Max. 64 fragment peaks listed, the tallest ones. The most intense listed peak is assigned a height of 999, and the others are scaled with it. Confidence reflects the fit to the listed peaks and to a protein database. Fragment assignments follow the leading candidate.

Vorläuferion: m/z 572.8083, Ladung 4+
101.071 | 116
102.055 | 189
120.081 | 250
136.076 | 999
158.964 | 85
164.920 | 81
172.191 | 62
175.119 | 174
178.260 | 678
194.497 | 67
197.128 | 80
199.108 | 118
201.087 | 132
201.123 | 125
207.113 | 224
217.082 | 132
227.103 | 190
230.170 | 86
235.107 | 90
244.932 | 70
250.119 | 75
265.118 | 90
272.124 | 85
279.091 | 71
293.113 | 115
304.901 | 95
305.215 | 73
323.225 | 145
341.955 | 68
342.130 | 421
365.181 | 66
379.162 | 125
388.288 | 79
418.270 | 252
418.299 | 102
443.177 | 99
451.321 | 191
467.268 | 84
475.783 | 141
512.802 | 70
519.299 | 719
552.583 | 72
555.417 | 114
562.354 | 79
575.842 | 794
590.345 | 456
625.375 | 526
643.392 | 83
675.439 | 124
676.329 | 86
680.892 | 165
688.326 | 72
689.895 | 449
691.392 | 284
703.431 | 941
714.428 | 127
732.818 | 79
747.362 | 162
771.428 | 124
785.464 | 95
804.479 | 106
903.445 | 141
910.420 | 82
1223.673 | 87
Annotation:
ion	m/z
y1	175.119
y4(2+)	418.270
y5(2+)	475.783
y6(2+)	519.299
y7(2+)	575.842
y8(2+)	625.375
y9(2+)	689.895
y10(2+)	771.428
b2	235.107
b6	676.329
b7	747.362
y5-NH3(2+)	467.268
y9-H2O(2+)	680.892
a2	207.113
internal AE	201.087
internal LS	201.123
internal YE-CO	265.118
internal AEA	272.124
internal YE	293.113
imm(Q)	101.071
imm(E)	102.055
imm(F)	120.081
imm(Y)	136.076
intact tag	305.215
Best hit: FSQLAEAYEVLSDEVK[TMTpro]R (prob. 0.99)
Calculated monoisotopic mass: 2287.2021 Da; Error: +0.9 ppm; Intensity explained: 50%; Protein: DnaJ homolog subfamily A member 3, mitochondrial (Dnaja3, Q99M87); Location: 135-151; Species: Mus musculus

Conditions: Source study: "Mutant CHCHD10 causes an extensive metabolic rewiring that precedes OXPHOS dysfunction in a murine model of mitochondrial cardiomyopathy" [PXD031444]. The biological material was derived from Mus musculus. The sample: material: heart. Proteolytic enzyme: trypsin. Fragmentation: HCD; instrument: Orbitrap Fusion Lumos.